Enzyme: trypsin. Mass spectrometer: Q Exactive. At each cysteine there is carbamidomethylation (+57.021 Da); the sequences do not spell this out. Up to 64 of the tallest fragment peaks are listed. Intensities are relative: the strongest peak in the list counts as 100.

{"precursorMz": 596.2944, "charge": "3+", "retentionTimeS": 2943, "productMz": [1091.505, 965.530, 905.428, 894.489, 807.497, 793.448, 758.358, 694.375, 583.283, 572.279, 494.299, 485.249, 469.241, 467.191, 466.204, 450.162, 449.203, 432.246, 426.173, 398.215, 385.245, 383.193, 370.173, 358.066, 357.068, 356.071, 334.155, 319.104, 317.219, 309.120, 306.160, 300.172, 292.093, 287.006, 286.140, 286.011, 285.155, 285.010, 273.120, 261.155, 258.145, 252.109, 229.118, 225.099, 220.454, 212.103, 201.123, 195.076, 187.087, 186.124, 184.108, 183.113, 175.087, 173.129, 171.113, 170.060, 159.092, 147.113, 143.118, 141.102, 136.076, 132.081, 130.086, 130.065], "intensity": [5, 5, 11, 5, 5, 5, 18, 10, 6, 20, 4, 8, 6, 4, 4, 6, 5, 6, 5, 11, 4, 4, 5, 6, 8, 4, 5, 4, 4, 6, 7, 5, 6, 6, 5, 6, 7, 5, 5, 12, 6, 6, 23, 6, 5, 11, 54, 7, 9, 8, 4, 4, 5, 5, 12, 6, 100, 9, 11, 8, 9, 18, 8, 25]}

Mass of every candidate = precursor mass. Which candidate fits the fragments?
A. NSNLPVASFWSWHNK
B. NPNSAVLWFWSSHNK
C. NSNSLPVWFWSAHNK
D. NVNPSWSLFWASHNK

(B)
How many b and y ions match? 4 for A, 10 for B, 3 for C and 4 for D.

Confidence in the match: confident
Marked peaks:
mz,ion
130.086,y1-NH3
147.113,y1
159.092,W immonium
184.108,a2
195.076,b2-NH3
212.103,b2
258.145,internal-SAV
261.155,y2
273.120,internal-NSA
309.120,b3-NH3
370.173,internal-PNSA
398.215,y3
426.173,internal-SSHN
466.204,b5-H2O
467.191,b5-NH3
469.241,internal-PNSAV
485.249,y4
572.279,y5
583.283,b6
758.358,y6
905.428,y7
1091.505,y8